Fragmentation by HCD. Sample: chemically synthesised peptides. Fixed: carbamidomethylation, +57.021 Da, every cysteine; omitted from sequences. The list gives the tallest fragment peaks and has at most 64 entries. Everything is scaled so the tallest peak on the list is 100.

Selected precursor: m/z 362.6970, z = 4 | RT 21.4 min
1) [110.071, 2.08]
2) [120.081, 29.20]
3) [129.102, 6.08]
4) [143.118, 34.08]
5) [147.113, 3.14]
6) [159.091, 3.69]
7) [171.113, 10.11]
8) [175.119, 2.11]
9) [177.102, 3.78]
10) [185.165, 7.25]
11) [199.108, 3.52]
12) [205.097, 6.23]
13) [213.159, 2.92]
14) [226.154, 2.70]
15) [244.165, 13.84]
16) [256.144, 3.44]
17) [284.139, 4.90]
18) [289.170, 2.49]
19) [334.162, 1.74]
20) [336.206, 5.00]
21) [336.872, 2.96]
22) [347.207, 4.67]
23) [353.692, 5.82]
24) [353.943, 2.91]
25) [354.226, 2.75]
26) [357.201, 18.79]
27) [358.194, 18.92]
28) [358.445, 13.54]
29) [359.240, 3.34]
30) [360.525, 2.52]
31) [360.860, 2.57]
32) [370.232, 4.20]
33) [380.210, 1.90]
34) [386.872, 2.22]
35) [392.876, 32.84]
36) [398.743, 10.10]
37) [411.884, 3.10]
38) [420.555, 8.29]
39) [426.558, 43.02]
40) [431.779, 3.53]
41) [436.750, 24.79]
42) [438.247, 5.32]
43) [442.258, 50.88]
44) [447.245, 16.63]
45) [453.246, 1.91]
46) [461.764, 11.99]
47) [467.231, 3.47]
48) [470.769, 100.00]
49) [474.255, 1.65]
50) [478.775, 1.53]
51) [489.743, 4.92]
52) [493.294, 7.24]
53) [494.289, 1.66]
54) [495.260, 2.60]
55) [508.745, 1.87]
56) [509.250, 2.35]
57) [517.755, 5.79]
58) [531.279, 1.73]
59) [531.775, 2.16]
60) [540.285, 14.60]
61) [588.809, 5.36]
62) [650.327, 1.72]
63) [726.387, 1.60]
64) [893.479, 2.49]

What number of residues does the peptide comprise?
13 residues in total.

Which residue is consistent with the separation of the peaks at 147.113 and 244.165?
Taking the difference yields 97.052, in agreement with proline (P), residue mass 97.053.

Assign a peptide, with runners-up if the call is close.
GITPWPKGHTEPK
Confidence: secure, 99%

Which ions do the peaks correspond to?
110.071 (Imm-H), 129.102 (y1-18), 143.118 (a2), 147.113 (y1), 159.091 (Imm-W), 171.113 (b2), 226.154 (y2-18), 244.165 (y2), 358.194 (parent-18^4+), 358.445 (parent-18^4+ isotope), 360.525 (y9^3+), 360.860 (y9^3+ isotope), 392.876 (y10^3+), 426.558 (y11^3+), 447.245 (y8^2+), 474.255 (y4), 531.279 (y9-18^2+), 531.775 (y9-17^2+), 540.285 (y9^2+), 588.809 (y10^2+), 650.327 (y6-18), 893.479 (y8)